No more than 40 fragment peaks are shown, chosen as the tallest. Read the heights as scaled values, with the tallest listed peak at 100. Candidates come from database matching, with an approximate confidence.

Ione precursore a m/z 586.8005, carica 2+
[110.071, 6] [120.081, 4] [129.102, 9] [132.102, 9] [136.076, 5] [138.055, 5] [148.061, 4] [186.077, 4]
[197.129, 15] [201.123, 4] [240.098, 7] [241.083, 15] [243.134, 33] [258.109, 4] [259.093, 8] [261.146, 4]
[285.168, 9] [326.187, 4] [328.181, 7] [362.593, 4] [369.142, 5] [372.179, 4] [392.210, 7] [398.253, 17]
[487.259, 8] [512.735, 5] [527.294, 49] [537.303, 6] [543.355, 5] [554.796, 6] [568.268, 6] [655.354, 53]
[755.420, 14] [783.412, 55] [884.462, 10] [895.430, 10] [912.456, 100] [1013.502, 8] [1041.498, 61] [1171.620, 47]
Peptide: RQLEQQEEI
P(correct): 99%
Cleavages seen: 7 of 8; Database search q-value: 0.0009; Organism: Homo sapiens; Neutral mass: 1171.586 Da; Residues the ladder does not order: R1-Q2
Ion assignments: y1 132.102, y2 261.146, b2 285.168, b3 398.253, b4 527.294, b5 655.354, b5++ 328.181, b6 783.412, b6++ 392.210, b7 912.456, b8 1041.498, y2-H2O 243.134, y3-H2O 372.179, b7-NH3 895.430, b8-NH3++ 512.735, a6 755.420, a7 884.462, a8 1013.502, internal-EQ-H2O 240.098, internal-EE-H2O 241.083, internal-EQ 258.109, internal-EE 259.093

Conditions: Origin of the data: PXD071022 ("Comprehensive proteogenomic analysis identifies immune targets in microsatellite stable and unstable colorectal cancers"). The sample was prepared from Homo sapiens. Sample details: material: primary tumor tissue (colon); clinical group: mucinous adenocarcinoma; extract: HLA class I peptides (W6/32 immunoprecipitation). Protease treatment was omitted before the peptides were measured. The data come from Orbitrap Ascend.